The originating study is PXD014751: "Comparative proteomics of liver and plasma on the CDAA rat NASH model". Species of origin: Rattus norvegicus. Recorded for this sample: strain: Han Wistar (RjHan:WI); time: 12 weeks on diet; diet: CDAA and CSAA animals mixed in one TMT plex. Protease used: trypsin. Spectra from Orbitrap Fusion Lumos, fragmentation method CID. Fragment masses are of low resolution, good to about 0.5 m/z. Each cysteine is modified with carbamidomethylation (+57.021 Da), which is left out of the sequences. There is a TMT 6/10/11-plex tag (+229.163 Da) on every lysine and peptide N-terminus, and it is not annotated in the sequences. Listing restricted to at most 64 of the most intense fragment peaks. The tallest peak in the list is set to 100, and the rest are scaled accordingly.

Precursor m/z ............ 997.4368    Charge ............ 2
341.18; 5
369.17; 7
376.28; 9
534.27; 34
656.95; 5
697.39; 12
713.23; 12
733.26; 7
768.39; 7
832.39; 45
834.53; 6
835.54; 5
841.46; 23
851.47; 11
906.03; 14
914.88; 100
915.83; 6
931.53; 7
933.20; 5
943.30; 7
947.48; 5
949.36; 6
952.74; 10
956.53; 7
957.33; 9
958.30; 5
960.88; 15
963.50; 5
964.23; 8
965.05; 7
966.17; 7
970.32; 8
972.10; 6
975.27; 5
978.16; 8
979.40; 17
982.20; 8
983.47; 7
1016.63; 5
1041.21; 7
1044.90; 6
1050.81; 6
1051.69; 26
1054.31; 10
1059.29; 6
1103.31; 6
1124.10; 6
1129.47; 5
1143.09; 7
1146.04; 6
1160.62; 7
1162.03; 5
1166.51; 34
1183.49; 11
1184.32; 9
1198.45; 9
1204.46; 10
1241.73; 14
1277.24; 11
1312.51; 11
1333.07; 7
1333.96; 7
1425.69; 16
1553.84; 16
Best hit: CTEDM[+15.9949]TAEELQQFF - very likely
Theoretical neutral mass: 1992.8648 Da
Error: -2.9 ppm
Explained intensity: 11%
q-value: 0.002
Source protein: TAR DNA-binding protein 43 (Tardbp, A0A8I6GLU8)
Taxon: Rattus norvegicus
Measured neutral mass: 1992.859 Da
Termini: one end was not made by the enzyme
Residues the ladder does not order: C1-T6, Q12-F14
Fragment annotation: b6 983.47; b7 1054.31; b8 1183.49; b9 1312.51; b10 1425.69; b11 1553.84; b8 13C 1184.32